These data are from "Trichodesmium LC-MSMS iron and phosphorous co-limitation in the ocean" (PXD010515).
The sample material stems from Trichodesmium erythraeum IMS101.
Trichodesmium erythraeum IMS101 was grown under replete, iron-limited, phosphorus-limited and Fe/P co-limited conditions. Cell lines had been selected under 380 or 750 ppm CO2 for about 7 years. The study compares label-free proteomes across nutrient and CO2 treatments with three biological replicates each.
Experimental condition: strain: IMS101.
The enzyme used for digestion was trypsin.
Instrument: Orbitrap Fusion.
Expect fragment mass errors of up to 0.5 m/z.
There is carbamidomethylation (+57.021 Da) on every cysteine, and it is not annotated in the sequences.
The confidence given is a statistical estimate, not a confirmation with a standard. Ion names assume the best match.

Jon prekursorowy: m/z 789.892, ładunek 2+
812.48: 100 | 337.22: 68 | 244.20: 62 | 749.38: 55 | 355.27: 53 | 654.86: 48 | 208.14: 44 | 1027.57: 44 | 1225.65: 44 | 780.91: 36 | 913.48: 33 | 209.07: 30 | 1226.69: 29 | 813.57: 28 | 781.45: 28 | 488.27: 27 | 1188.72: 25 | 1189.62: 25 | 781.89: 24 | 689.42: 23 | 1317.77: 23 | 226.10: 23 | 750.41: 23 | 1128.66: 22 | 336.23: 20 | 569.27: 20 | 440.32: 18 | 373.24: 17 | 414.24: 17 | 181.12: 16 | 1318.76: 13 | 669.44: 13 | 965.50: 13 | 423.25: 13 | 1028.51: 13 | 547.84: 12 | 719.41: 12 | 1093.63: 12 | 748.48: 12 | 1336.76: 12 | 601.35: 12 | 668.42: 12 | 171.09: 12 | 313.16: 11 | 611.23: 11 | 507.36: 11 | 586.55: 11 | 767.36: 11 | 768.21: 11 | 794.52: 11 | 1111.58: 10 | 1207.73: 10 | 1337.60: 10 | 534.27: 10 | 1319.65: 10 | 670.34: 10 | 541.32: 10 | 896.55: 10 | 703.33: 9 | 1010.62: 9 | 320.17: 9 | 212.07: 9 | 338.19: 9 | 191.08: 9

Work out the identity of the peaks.
y7	812.48
b3-NH3	337.22
y2	244.20
b7-H2O	749.38
y3-H2O	355.27
b2-H2O	208.14
y9	1027.57
y11	1225.65
p-H2O(2+)	780.91
y8	913.48
y11 iso1	1226.69
y7 iso1	813.57
y4	488.27
b2	226.10
y10	1128.66
b3-H2O	336.23
y3	373.24
a4	423.25
y9 iso1	1028.51
y5	601.35
b7	767.36
y10-NH3	1111.58
b5-H2O	534.27

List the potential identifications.
QPQPTNTPNLDEPK - 0.99

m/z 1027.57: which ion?
That peak, m/z 1027.57, is y9: the last 9 residues (NTPNLDEPK), charge 1+.

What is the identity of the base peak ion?
That peak, m/z 812.48, is y7: the last 7 residues (PNLDEPK), charge 1+.

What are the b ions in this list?
b2 and b7.